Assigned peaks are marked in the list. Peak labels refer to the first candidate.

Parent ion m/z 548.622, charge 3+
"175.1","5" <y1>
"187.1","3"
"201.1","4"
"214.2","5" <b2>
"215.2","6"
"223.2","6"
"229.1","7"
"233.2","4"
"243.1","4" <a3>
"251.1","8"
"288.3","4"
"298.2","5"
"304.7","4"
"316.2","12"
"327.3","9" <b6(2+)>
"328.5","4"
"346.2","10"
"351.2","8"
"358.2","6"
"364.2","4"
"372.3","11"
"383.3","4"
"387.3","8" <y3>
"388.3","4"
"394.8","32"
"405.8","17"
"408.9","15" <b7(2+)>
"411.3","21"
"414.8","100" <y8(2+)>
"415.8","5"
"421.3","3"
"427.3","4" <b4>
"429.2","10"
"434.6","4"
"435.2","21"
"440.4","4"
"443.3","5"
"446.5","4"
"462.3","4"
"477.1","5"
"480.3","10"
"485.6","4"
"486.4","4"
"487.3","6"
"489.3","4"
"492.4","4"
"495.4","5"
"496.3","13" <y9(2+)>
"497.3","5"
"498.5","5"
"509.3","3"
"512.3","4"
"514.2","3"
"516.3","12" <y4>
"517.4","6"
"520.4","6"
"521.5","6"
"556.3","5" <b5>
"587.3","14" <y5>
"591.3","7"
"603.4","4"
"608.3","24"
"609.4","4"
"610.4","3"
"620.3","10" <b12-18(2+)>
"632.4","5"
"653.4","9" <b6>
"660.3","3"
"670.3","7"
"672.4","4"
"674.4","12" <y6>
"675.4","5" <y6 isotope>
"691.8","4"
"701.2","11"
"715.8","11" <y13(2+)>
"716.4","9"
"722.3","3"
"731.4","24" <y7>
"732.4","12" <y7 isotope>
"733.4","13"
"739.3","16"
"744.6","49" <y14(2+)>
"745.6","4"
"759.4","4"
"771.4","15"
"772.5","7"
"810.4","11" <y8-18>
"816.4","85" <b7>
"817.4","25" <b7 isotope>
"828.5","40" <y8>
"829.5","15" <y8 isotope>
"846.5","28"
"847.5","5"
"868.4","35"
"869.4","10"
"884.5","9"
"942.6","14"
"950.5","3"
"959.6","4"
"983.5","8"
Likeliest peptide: (cam)-VGGREPYPGSAEVIR
How sure: 0.65
Alternative assignments: none

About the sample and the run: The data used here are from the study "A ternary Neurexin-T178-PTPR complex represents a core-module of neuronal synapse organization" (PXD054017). Species in the dataset: Mus musculus and Rattus norvegicus. Conditions of this sample: material: brain membrane fraction; treatment: affinity purification with anti-NRX1A; method: Orbitrap Elite, CID top10. The protease used was trypsin. The fragment scans are low resolution (about ±0.5 m/z).